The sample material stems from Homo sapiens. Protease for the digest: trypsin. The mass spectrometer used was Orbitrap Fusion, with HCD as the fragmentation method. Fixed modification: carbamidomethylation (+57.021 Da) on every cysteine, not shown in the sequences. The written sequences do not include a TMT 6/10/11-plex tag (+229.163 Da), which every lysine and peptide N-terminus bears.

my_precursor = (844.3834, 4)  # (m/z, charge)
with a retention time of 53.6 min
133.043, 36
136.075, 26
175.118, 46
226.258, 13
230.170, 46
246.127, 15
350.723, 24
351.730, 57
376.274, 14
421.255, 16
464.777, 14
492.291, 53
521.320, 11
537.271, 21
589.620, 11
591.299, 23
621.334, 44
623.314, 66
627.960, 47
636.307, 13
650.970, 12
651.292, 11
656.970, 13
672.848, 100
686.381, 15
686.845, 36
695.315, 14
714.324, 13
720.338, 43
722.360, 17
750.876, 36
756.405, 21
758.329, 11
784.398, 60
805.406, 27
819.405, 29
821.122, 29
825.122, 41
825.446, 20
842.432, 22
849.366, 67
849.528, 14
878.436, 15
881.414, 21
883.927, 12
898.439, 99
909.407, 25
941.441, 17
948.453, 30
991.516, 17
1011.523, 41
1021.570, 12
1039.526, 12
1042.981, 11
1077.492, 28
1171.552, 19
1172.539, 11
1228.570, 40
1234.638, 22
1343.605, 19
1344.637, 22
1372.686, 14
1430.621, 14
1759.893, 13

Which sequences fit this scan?
MTEEEVEM(ox)LVAGHEDSNGCINYEAFVR (prob. 98%)

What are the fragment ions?
133.04 -> imm C(cam) | 136.08 -> imm Y | 175.12 -> y1 | 230.17 -> cleaved tag | 421.26 -> y3 | 492.29 -> y4 | 591.30 -> b3 | 621.33 -> y5 | 720.34 -> b4 | 784.40 -> y6 | 881.41 -> y7-17 | 898.44 -> y7 | 948.45 -> b6 | 1011.52 -> y8 | 1077.49 -> b7 | 1171.55 -> y9 | 1228.57 -> y10 | 1372.69 -> b10-64

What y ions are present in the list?
y1, y3, y4, y5, y6, y7, y8, y9 and y10.

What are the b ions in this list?
b3, b4, b6 and b7.

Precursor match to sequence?
We calculate m/z 844.3849, so the error is -1.7 ppm.

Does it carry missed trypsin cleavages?
None.